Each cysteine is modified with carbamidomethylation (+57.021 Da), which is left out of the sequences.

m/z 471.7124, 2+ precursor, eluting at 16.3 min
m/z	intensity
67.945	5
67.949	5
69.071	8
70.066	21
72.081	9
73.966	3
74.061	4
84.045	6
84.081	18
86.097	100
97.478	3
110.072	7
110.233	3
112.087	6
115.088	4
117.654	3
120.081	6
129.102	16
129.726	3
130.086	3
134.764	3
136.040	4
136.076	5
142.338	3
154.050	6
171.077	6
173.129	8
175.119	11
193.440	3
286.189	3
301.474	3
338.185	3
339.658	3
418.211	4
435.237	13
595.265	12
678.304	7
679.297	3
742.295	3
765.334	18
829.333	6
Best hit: ISM(+15.99)CPYR
Estimated confidence: 99%
Modified residues: oxidation on M3
Mass error: +0.4 ppm
Matched intensity: 61%
Backbone bonds with an ion: 6 of 6
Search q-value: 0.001
Specificity: one end was not made by the enzyme
Assignments: 175.12 is y1; 338.19 is y2; 435.24 is y3; 595.27 is y4; 742.30 is y5; 829.33 is y6; 418.21 is y3-NH3; 678.30 is y5-CH4SO; 765.33 is y6-CH4SO; 173.13 is a2; 70.07 is P immonium; 86.10 is L/I immonium; 112.09 is R-NH3 immonium; 136.08 is Y immonium

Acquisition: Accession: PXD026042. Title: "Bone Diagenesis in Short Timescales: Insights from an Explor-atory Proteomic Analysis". The sample was prepared from Rattus rattus. Exploratory bottom-up proteomics of rat limb bones to see how post-mortem conditions affect bone protein decay over short forensic timescales. Whole carcasses and excised fleshed limbs were exposed on a plastic surface, and defleshed bones were buried in soil. Samples were retrieved at intervals over 28 weeks, with 0-week controls. Experimental condition: material: limb bone; extract: acid-insoluble guanidine hydrochloride extract. Proteolysis: trypsin. The instrument used was Q Exactive HF.